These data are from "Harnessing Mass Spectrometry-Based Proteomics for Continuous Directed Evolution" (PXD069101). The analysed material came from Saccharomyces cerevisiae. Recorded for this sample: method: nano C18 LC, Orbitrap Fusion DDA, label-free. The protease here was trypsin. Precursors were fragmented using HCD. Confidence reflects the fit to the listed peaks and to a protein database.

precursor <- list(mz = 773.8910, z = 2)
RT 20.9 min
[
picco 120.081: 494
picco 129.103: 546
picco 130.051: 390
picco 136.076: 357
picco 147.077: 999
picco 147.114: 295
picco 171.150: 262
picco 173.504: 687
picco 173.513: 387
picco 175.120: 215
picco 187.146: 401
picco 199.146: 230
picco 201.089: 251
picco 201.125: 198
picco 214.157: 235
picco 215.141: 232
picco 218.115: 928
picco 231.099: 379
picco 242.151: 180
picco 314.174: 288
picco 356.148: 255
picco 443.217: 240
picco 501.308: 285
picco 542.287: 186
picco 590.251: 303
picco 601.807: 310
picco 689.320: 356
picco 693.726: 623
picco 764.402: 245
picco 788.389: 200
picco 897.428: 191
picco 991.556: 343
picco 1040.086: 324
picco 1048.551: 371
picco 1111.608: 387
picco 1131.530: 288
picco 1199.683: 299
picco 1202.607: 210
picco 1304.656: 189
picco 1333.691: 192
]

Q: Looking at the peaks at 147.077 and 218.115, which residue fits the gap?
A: Observed 71.038, residue mass 71.037, matched to alanine (A).

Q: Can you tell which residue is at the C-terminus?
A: Glutamine, i.e. Q.

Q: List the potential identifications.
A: VVDVEPEEYAVVAQ
Estimated probability: 0.99

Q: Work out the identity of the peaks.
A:
| m/z | ion |
|---|---|
| 147.077 | y1 |
| 218.115 | y2 |
| 199.146 | b2 |
| 314.174 | b3 |
| 542.287 | b5 |
| 897.428 | b8 |
| 1131.530 | b10 |
| 130.051 | y1-NH3 |
| 201.089 | y2-NH3 |
| 171.150 | a2 |
| 356.148 | int(EPE) |
| 443.217 | int(VDVE) |
| 590.251 | int(PEEYA) |
| 689.320 | int(PEEYAV) |
| 136.076 | immonium Y |